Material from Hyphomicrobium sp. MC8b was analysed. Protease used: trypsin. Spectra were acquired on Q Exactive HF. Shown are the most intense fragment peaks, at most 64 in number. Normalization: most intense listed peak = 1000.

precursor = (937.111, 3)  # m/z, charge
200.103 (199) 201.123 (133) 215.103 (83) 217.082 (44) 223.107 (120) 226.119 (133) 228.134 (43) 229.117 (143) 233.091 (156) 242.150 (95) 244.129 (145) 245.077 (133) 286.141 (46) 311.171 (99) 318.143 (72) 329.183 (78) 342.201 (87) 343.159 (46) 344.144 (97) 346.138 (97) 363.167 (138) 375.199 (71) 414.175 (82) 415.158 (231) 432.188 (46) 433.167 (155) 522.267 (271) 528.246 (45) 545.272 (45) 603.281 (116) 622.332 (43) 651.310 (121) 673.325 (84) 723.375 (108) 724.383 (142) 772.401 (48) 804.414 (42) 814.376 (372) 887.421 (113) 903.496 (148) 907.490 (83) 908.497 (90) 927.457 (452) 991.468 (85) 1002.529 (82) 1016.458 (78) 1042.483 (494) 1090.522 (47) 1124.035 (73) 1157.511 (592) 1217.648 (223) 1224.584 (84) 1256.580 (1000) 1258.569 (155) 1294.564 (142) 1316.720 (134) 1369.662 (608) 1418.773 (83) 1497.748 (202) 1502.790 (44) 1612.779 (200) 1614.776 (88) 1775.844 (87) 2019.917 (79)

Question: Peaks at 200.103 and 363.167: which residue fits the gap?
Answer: Gap 163.064: tyrosine (Y), residue mass 163.063.

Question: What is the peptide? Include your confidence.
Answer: {"QAYSLGAVDEYDKIVDDIYEFAER": "very strong, 99%"}

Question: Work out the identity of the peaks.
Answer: 200.103 = b2, 201.123 = SL internal, 215.103 = VD internal, 217.082 = DE-CO internal, 228.134 = GAV internal, 229.117 = DI internal, 242.150 = LGA internal, 244.129 = DK internal, 245.077 = DE internal, 286.141 = AVD internal, 329.183 = SLGA internal, 343.159 = GAVD internal, 344.144 = VDE internal, 346.138 = b3-NH3, 363.167 = b3, 375.199 = y3, 432.188 = b4-H2O, 433.167 = b4-NH3, 522.267 = y4, 545.272 = b5-H2O, 603.281 = b6-NH3, 651.310 = y5, 673.325 = b7-H2O, 772.401 = b8-H2O, 814.376 = y6, 887.421 = b9-H2O, 927.457 = y7, 1042.483 = y8, 1124.035 = y19 2+, 1157.511 = y9, 1256.580 = y10, 1294.564 = b12-H2O, 1369.662 = y11, 1497.748 = y12, 1612.779 = y13, 1775.844 = y14, 2019.917 = y16

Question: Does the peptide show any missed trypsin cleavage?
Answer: 1 found, after K13.

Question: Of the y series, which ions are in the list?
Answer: y3, y4, y5, y6, y7, y8, y9, y10, y11, y12, y13, y14, y16 and y19.

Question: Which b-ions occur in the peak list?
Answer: b2 and b3.

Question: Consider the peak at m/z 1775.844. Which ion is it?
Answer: m/z 1775.844 = y14; the last 14 residues (YDKIVDDIYEFAER), charge 1+.